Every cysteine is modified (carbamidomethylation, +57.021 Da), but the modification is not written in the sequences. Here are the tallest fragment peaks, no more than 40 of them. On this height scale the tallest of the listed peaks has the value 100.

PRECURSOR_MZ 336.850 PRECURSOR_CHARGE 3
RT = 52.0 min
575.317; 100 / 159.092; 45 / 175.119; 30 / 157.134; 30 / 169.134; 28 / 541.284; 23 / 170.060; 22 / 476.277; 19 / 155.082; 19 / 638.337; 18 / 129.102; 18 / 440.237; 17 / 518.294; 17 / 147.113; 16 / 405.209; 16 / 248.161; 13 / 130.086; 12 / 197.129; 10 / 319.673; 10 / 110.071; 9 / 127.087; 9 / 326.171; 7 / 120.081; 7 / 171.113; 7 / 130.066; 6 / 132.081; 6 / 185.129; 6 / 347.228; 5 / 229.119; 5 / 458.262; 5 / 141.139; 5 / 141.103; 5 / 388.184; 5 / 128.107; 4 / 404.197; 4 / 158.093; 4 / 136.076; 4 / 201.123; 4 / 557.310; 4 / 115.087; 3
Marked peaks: y1 (175.119); y4 (440.237); y5 (541.284); y6 (638.337); y6 2+ (319.673); b2 (185.129); y1-NH3 (158.093); y7-NH3 2+ (404.197); a2 (157.134); H immonium (110.071); W immonium (159.092)
Possible sequences: {"ALWPTGAHR": "near certain, 99%"}
Bonds covered: 5 of 8; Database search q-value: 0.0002; Neutral mass: 1007.528 Da; Order not fixed by the main ion series: A1-L2, G6-H8

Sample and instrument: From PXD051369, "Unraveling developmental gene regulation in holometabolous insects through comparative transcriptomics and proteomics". The biological material was derived from Bombyx mori. Sample conditions: material: whole animal; time: egg, freshly laid (white); stage: egg. enzyme=trypsin. Tandem mass spectra were obtained on Orbitrap Exploris 480 by means of HCD fragmentation.